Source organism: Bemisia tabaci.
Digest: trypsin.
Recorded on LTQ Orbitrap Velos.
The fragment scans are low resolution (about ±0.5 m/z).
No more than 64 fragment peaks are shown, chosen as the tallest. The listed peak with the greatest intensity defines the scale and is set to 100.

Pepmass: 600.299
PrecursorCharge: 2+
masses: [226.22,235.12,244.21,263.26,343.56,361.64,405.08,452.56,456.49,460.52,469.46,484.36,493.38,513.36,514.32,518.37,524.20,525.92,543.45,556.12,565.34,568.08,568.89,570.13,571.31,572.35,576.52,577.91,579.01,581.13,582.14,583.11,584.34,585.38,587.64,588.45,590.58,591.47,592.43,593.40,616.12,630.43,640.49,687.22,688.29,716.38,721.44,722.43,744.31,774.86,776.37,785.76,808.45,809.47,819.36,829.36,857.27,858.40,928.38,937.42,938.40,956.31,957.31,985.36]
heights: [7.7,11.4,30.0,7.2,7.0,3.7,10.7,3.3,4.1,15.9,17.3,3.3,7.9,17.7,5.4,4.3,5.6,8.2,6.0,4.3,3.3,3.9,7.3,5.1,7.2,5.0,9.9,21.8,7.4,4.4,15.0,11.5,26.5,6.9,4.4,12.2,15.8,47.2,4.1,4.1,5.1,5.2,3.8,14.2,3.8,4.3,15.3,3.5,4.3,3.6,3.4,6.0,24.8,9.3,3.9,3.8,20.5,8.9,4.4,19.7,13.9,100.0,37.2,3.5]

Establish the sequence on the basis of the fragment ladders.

The precursor at m/z 600.299 with charge 2+ has a neutral mass of 1198.583 Da.

Stepping through the y ions from the C-terminus, beginning from water plus a proton (19.018):
y2 244.21: +225.19 = maybe K/Q + P; order not shown
y? 513.36: +269.15 = maybe L/I + R; order not shown
y? 584.34: +70.98 = A
y? 721.44: +137.10 = H
y? 808.45: +87.01 = S
y? 937.42: +128.97 = E
Gap between the last y ion and the whole peptide (MH+): 262.17 = residues not identified by this step

b-ion ladder, read starting at the N-terminus, from a single proton (1.007):
b? 616.12: +615.11 = residues not identified by this step
b? 687.22: +71.10 = A
b? 744.31: +57.09 = G
b? 857.27: +112.96 = L/I
b? 956.31: +99.04 = V
Difference between MH+ less water and the last b ion: 225.27 = maybe K/Q + P; order not shown

From these steps alone: [262.17]ESHAGLV[225.19]. Each L may be isoleucine.

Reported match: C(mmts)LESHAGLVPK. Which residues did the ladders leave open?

Gap 262.17 -> C(mmts)L (262.081)
Gap 225.19 -> PK (225.148)
Its calculated mass is 1198.584 Da, and the precursor gives 1198.583.

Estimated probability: 99%
Fragment assignments: 244.21 y2, 513.36 y5, 584.34 y6, 721.44 y7, 808.45 y8, 405.08 y8^2, 937.42 y9, 469.46 y9^2, 525.92 y10^2, 616.12 b5, 687.22 b6, 744.31 b7, 857.27 b8, 956.31 b9, 226.22 y2-H2O, 235.12 a2, 829.36 a8, 591.47 precursor-H2O^2, 514.32 y5+i, 585.38 y6+i, 688.29 b6+i, 722.43 y7+i, 809.47 y8+i, 858.40 b8+i, 957.31 b9+i